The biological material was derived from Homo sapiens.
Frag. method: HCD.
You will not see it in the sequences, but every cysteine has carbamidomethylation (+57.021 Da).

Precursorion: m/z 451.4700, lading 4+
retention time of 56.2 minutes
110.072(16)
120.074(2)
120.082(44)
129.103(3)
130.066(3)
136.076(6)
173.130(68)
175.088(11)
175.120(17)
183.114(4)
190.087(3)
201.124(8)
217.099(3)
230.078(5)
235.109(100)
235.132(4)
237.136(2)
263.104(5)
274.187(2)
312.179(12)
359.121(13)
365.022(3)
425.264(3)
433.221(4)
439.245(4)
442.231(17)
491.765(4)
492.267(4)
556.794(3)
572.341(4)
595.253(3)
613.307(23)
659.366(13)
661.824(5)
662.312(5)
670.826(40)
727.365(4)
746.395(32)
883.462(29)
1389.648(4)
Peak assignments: {"110.072": "immonium H", "120.082": "immonium F", "173.130": "internal-SL-CO", "175.120": "y1", "183.114": "internal-SL-H2O", "201.124": "internal-SL", "230.078": "internal-DN", "235.109": "a2", "237.136": "internal-VH", "263.104": "b2", "312.179": "y2", "359.121": "internal-DNE", "425.264": "y3", "433.221": "y7-H2O²⁺", "442.231": "y7²⁺", "491.765": "y8²⁺", "492.267": "y8²⁺ isotope", "572.341": "y4", "613.307": "y10²⁺", "659.366": "y5", "661.824": "y11-H2O²⁺", "662.312": "y11-NH3²⁺", "670.826": "y11²⁺", "727.365": "y12²⁺", "746.395": "y6", "883.462": "y7"}
Top hit: DFSLDNEVHSSFIHR
Confidence: near certain, 99%
Modified residues: none; Molecular formula: C79H115N23O26; Error: +6.9 ppm; Intensity explained: 90%; Bonds covered: 12 of 14; Protein match: Bone morphogenetic protein 7 (BMP7, P18075); Protein positions: 30-44; Protein's organism: Homo sapiens